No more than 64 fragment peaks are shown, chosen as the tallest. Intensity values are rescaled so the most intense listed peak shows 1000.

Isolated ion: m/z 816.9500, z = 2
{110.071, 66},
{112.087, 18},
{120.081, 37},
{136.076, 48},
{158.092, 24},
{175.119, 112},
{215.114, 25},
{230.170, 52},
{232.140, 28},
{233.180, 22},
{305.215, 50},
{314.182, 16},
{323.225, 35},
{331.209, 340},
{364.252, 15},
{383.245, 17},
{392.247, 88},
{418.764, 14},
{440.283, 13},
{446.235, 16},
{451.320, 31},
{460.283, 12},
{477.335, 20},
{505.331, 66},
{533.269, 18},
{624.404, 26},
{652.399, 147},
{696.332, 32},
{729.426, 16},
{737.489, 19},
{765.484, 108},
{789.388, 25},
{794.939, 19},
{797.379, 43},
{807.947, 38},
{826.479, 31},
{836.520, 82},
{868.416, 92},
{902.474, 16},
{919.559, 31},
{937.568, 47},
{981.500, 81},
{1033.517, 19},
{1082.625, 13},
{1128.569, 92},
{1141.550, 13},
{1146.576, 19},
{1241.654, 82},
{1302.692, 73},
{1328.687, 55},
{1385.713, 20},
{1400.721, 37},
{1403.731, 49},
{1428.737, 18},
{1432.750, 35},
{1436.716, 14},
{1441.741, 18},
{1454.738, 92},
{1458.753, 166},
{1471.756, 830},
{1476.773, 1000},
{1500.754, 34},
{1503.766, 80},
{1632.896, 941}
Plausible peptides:
#1 (tmtpro)-SLFIATYSDVGR, 99%
Calculated mass: 1631.8844 Da
Precursor error: +0.7 ppm
Intensity explained: 50%
Protein: F-box only protein 3 (Fbxo3, D4ABP9)
Fragment assignments: 112.087 = imm(R-NH3); 120.081 = imm(F); 136.076 = imm(Y); 158.092 = y1-NH3; 175.119 = y1; 215.114 = y2-NH3; 232.140 = y2; 305.215 = whole tag; 314.182 = y3-NH3; 331.209 = y3; 364.252 = a1; 392.247 = b1; 446.235 = y4; 477.335 = a2; 505.331 = b2; 533.269 = y5; 624.404 = a3; 652.399 = b3; 696.332 = y6; 737.489 = a4; 765.484 = b4; 797.379 = y7; 807.947 = p-H2O²⁺; 836.520 = b5; 868.416 = y8; 919.559 = b6-H2O; 937.568 = b6; 981.500 = y9; 1082.625 = b7-H2O; 1128.569 = y10; 1241.654 = y11; 1302.692 = b9; 1632.896 = p

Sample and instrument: Species: Rattus norvegicus. Recorded for this sample: material: hippocampus; time: young adult (8 weeks old at start); tmt mix: ethanol gavage and water gavage rats; fraction: 13. The protease here was trypsin. Acquisition instrument: Q Exactive HF.